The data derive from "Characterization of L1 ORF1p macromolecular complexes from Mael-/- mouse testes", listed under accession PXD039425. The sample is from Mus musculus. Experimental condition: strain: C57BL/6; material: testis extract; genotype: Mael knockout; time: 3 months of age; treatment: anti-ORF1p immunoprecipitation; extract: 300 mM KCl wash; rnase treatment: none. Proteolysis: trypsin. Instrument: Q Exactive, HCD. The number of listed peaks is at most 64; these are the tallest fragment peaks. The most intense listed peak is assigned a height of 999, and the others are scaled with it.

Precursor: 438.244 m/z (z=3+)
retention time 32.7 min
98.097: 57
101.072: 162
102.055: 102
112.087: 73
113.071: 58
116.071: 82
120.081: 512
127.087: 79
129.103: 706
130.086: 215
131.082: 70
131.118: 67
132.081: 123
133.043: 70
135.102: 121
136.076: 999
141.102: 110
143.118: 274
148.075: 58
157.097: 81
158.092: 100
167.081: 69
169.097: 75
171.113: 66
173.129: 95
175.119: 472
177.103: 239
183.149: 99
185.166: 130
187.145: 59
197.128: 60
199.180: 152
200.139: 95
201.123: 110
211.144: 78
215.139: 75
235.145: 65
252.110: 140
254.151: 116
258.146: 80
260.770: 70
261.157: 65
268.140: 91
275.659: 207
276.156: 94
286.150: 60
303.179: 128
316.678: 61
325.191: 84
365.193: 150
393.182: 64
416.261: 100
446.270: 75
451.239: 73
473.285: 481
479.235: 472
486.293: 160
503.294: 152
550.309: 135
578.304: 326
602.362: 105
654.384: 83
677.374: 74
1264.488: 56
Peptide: [Carbamidomethyl]-GLHNVVYGIQR, probability 0.45; GLH[Carbamidomethyl]NVVYGIQR, probability 0.40
Protein match: CCR4-NOT transcription complex subunit 1 (Cnot1, Q6ZQ08) | Taxon: Mus musculus | Observed mass: 1311.710 Da
Identified fragments for the first candidate:
98.097: 57 (unknown)
101.072: 162 (Q immonium)
102.055: 102 (unknown)
112.087: 73 (R-NH3 immonium)
113.071: 58 (unknown)
116.071: 82 (unknown)
120.081: 512 (unknown)
127.087: 79 (unknown)
129.103: 706 (unknown)
130.086: 215 (unknown)
131.082: 70 (unknown)
131.118: 67 (unknown)
132.081: 123 (unknown)
133.043: 70 (unknown)
135.102: 121 (unknown)
136.076: 999 (Y immonium)
141.102: 110 (unknown)
143.118: 274 (unknown)
148.075: 58 (unknown)
157.097: 81 (unknown)
158.092: 100 (y1-NH3)
167.081: 69 (unknown)
169.097: 75 (unknown)
171.113: 66 (unknown)
173.129: 95 (unknown)
175.119: 472 (y1)
177.103: 239 (unknown)
183.149: 99 (unknown)
185.166: 130 (unknown)
187.145: 59 (unknown)
197.128: 60 (unknown)
199.180: 152 (unknown)
200.139: 95 (a2)
201.123: 110 (unknown)
211.144: 78 (unknown)
215.139: 75 (unknown)
235.145: 65 (unknown)
252.110: 140 (unknown)
254.151: 116 (unknown)
258.146: 80 (unknown)
260.770: 70 (unknown)
261.157: 65 (unknown)
268.140: 91 (unknown)
275.659: 207 (unknown)
276.156: 94 (unknown)
286.150: 60 (y2-NH3)
303.179: 128 (y2)
316.678: 61 (unknown)
325.191: 84 (unknown)
365.193: 150 (b3)
393.182: 64 (unknown)
416.261: 100 (y3)
446.270: 75 (unknown)
451.239: 73 (a4)
473.285: 481 (y4)
479.235: 472 (b4)
486.293: 160 (unknown)
503.294: 152 (unknown)
550.309: 135 (a5)
578.304: 326 (b5)
602.362: 105 (unknown)
654.384: 83 (unknown)
677.374: 74 (b6)
1264.488: 56 (unknown)